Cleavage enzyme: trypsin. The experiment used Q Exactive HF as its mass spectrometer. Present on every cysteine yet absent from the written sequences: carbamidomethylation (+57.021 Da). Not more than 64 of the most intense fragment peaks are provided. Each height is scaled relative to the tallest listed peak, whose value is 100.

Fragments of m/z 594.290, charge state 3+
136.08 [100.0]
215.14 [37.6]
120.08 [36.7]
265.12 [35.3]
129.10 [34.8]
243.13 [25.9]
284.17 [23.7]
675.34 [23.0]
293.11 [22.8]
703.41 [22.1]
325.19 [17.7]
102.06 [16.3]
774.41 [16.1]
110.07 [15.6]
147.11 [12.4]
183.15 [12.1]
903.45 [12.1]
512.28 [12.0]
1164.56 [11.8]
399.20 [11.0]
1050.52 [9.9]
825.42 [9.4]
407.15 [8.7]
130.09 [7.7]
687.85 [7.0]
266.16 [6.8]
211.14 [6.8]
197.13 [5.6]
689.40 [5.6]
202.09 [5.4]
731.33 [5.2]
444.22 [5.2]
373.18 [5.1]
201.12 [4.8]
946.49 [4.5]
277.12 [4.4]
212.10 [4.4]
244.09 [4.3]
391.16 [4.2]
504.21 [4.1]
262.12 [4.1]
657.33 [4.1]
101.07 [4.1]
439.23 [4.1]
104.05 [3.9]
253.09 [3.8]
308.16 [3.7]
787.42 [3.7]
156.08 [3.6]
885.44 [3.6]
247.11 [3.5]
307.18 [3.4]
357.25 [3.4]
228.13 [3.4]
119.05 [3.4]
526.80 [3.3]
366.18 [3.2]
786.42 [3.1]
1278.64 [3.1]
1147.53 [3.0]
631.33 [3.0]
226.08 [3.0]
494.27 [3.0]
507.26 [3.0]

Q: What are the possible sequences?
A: YENPLNFEVYIN[Deamidated]HK (99%)

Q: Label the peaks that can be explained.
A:
ion	m/z
imm(Y)	136.08
imm(F)	120.08
a2+	265.12
y1-H2O+	129.10
y2+	284.17
y5+	675.34
b2+	293.11
int(NPL)	325.19
imm(E)	102.06
y6+	774.41
imm(H)	110.07
y1+	147.11
int(PL-CO)	183.15
y7+	903.45
y4+	512.28
y9+	1164.56
y3+	399.20
y8+	1050.52
b3+	407.15
y1-NH3+	130.09
y11++	687.85
y2-H2O+	266.16
int(PL)	211.14
b6+	731.33
int(FE)	277.12
int(NP)	212.10
int(EN)	244.09
int(NFE)	391.16
b4+	504.21
int(NF)	262.12
int(NPLN)	439.23
int(N[Deamidated]H)	253.09
y7-H2O+	885.44
int(LN)	228.13
int(IN[Deamidated]H)	366.18
y9-NH3+	1147.53
int(EN-H2O)	226.08
y4-H2O+	494.27

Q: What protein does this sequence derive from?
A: Amine oxidase (LOC116308551, A0A6P8J5B0, Actinia tenebrosa), residues 270 to 283.

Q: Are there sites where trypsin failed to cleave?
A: None were missed.